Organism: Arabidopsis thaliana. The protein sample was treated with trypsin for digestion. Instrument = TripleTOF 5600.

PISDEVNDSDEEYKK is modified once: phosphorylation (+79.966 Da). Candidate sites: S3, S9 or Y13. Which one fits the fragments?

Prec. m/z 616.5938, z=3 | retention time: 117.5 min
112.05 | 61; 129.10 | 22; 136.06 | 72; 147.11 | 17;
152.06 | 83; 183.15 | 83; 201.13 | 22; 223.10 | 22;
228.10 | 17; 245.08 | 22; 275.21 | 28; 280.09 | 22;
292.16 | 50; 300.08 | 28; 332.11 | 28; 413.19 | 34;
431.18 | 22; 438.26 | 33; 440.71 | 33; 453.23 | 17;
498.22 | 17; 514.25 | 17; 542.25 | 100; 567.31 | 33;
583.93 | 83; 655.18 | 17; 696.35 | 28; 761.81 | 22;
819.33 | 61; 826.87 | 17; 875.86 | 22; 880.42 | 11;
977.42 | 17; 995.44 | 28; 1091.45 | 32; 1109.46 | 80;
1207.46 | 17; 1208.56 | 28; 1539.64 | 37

Fits S9, not Y13: y3 at 438.26, y4 at 567.31 and y5 at 696.35. The observation of b5 at 542.25 and y9 at 1207.46 is consistent with S9 and inconsistent with S3. site: S9 | peptide: PISDEVNDS(+79.97)DEEYKK.

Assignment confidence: probable
Matched peaks:
542.25 b5
183.15 a2
583.93 prec-H3PO4+++
1109.46 y9-H3PO4
1539.64 y13-H3PO4
438.26 y3
440.71 y7-H3PO4++
567.31 y4
275.21 y2
332.11 internal-SDE
696.35 y5
995.44 y8-H3PO4
1208.56 y10-H3PO4
129.10 y1-H2O
431.18 internal-SDEV
875.86 y14++
147.11 y1
498.22 y8-H3PO4++
514.25 a5
826.87 y14-H3PO4++
1207.46 y9
880.42 y7-H3PO4